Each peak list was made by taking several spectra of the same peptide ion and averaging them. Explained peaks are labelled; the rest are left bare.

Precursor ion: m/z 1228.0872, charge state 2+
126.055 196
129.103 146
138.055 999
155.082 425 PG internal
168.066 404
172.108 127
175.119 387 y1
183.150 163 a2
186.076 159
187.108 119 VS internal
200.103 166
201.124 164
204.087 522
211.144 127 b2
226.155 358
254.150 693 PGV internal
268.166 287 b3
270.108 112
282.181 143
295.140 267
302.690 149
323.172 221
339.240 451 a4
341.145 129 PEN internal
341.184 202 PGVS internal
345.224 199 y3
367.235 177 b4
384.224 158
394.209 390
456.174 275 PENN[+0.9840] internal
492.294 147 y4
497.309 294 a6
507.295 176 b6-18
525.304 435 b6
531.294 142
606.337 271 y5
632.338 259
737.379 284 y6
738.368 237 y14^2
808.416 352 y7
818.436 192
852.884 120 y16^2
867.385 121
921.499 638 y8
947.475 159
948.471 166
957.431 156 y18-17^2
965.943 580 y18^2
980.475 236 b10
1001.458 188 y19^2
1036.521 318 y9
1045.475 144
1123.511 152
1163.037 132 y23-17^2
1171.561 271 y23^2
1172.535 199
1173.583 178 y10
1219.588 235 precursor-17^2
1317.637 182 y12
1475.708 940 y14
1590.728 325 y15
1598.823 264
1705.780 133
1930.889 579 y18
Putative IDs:
- IPGVSAPENN[+0.9840]GTGSHDLAMNFGIR - high
Modified residues: deamidation on N10
Matched intensity: 62%
Protein match: Fe(3+) dicitrate transport protein FecA (fecA, P13036)
Taxon: Escherichia coli
Order not shown by the fragments: P7-E8, G11-T12, G13-S14, G22-I23

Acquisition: Sample source (organism): Escherichia coli. Acquired with HCD fragmentation.